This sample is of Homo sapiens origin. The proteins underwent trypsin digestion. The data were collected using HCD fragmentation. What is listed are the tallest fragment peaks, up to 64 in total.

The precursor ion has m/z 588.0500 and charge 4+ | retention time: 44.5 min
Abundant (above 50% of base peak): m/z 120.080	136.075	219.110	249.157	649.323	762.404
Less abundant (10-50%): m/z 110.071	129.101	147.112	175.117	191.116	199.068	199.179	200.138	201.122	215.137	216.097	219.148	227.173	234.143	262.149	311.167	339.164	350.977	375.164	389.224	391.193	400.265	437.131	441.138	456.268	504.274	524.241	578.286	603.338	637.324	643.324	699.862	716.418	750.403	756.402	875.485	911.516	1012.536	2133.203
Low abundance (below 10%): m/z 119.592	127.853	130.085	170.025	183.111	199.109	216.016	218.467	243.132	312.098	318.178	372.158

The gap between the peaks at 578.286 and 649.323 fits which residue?
With a residue mass of 71.037, alanine (A) matches the gap of 71.037.

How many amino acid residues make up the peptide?
Length: 22 residues.

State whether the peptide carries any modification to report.
Yes, the peptide has oxidation on M6.

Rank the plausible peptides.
{"FAVSQM(+15.99)SALLDSAHLLASSTQR": 0.99}

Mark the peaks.
| m/z | ion |
|---|---|
| 110.071 | imm(H) |
| 120.080 | imm(F) |
| 175.117 | y1 |
| 191.116 | a2 |
| 199.179 | LL-CO internal |
| 216.097 | SQ internal |
| 219.110 | b2 |
| 227.173 | LL internal |
| 318.178 | b3 |
| 578.286 | y5 |
| 643.324 | y12++ |
| 649.323 | y6 |
| 699.862 | y13++ |
| 756.402 | y14++ |
| 762.404 | y7 |
| 875.485 | y8 |
| 1012.536 | y9 |